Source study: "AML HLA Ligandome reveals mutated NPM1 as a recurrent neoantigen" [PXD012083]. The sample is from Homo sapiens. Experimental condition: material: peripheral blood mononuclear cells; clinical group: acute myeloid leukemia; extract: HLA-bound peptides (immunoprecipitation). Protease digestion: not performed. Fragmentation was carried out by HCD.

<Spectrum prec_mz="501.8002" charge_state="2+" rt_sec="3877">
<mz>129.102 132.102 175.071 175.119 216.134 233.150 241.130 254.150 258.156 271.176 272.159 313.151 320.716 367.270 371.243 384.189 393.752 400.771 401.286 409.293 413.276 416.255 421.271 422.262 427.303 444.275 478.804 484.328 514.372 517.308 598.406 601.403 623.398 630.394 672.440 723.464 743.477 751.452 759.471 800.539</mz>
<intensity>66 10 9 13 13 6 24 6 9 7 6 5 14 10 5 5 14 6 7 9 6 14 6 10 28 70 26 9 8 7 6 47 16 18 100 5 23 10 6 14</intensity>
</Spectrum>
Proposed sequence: DSKASLILR
Assignment confidence: 99%
Alternatives: none
Mods: none
Monoisotopic mass: 1001.5869 Da
Precursor mass error: -1.1 ppm
Intensity explained: 35%
Organism: Homo sapiens
Stretches of unproven order: D1-S2
Fragment ions:
ion	m/z
a2	175.071
y1	175.119
internal ASL-H2O	254.150
y2-NH3	271.176
internal ASL	272.159
b3-H2O	313.151
b4-H2O	384.189
y7²⁺	400.771
y3	401.286
y4	514.372
y5	601.403
y6	672.440
y7	800.539
Probable second peptide in the scan: TRILRQTL (2+), giving y1 132.102, y2 233.150, b2 258.156, b3 371.243, b4 484.328, y4 517.308, y5 630.394, y6 743.477